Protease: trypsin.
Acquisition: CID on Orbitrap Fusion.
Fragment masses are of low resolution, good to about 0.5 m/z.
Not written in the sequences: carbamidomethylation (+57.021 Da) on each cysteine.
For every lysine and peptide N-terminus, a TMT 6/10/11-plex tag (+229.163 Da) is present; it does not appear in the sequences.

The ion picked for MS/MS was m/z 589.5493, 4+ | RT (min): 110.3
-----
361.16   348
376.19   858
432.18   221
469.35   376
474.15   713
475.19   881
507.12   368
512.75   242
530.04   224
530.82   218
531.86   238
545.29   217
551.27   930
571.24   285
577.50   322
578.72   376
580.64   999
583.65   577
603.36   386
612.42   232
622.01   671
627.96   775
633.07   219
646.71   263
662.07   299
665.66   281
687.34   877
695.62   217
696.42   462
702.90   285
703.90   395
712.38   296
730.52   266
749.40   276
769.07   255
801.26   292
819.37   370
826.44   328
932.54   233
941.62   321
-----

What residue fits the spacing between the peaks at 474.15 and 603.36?
The spacing of 129.21 matches glutamate (E), whose residue mass is 129.04.

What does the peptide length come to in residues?
Residues: 19.

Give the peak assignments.
361.16 is y3 | 474.15 is y4 | 603.36 is y5 | 819.37 is y7 | 932.54 is y8 | 612.42 is y16(3+) | 749.40 is b5 | 712.38 is b11(2+) | 769.07 is b12(2+) | 826.44 is b13(2+) | 941.62 is b15(2+) | 801.26 is y7-H2O | 730.52 is y13-H2O(2+) | 662.07 is b10(2+) or y12-H2O(2+)

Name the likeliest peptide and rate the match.
- FSGIDEHGHLTIDTELEGR, 0.99

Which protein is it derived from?
Nidogen-1 (NID1, P14543), residues 537 to 555.

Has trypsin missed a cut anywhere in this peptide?
Zero missed sites.

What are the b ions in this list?
b5, b11, b12, b13 and b15.